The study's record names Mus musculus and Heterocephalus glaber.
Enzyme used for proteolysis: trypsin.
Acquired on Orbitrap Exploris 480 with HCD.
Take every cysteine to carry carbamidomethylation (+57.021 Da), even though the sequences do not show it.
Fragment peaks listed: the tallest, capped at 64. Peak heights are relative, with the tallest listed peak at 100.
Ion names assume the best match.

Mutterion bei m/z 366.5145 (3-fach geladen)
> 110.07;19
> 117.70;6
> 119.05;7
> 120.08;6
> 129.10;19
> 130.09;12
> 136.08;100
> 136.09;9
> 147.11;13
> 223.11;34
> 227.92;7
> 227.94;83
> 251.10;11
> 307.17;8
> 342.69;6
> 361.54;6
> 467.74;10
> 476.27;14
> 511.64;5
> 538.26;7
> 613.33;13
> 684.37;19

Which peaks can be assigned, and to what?
147.11: y1 +K | 476.27: y4 +SLE | 613.33: y5 +H | 307.17: y5(2+) | 684.37: y6 +A | 342.69: y6(2+) | 467.74: y8(2+) +SY | 251.10: b2 +YS | 129.10: y1-H2O | 130.09: y1-NH3 | 223.11: a2 | 110.07: immonium H | 136.08: immonium Y

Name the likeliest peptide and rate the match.
YSYAHSLEK (99%)

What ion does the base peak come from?
m/z 136.08 is labelled immonium Y, which refers to the immonium ion of tyrosine.

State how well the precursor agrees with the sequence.
Calculated m/z 366.5136 implies an error of +2.5 ppm.